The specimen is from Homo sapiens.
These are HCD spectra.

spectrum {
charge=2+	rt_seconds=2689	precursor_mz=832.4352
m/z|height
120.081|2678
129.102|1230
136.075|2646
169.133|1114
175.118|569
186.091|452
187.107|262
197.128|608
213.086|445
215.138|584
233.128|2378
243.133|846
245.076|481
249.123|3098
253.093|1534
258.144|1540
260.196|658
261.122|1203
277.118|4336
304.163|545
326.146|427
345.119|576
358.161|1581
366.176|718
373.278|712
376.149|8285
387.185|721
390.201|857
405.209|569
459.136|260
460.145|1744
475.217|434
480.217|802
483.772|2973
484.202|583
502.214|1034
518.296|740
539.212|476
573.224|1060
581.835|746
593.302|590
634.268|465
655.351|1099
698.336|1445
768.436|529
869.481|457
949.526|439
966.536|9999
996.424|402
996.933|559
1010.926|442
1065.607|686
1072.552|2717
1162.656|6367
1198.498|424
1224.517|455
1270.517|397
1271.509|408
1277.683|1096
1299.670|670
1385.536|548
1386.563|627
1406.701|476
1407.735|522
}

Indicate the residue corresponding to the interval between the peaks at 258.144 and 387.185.
The observed gap, 129.041, agrees with the residue mass of glutamate (E), 129.043.

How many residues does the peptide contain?
15 residues.

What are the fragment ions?
175.118,y1
304.163,y2
405.209,y3
518.296,y4
655.351,y5
768.436,y6
869.481,y7
966.536,y8
483.772,y8++
1065.607,y9
1162.656,y10
581.835,y10++
1277.683,y11
258.144,b3
387.185,b4
502.214,b5
698.336,b7
484.202,b5-H2O
358.161,internal IED

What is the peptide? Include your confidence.
SGIEDPVPTLHLTER
Posterior probability: 0.99

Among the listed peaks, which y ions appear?
y1, y2, y3, y4, y5, y6, y7, y8, y9, y10 and y11.